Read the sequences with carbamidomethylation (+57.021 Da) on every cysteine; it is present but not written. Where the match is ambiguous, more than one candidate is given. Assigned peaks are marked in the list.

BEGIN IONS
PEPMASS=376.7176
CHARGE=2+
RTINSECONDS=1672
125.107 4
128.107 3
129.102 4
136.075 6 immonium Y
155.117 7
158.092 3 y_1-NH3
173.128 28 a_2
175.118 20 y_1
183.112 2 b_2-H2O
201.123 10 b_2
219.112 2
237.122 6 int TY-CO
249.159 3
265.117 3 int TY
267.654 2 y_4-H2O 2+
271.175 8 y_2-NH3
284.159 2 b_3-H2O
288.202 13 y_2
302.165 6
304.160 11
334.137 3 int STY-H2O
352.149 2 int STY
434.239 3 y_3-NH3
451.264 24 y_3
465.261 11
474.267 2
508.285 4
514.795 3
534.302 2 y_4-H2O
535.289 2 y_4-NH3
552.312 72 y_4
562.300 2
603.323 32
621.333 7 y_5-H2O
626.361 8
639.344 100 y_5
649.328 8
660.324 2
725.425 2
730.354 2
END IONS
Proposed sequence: LSTYIR
Reliability: 85%
Other candidates: LSTYLR [15%]
Modified residues: none | Elemental formula: C34H57N9O10 | Monoisotopic mass: 751.4228 Da | Matched intensity: 73% | Bonds covered: 5 of 5 | Observed mass: 751.421 Da | Order taken from the database: none

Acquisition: The origin of the sample is Homo sapiens. Protein digestion was performed with trypsin. Spectra were acquired by HCD fragmentation.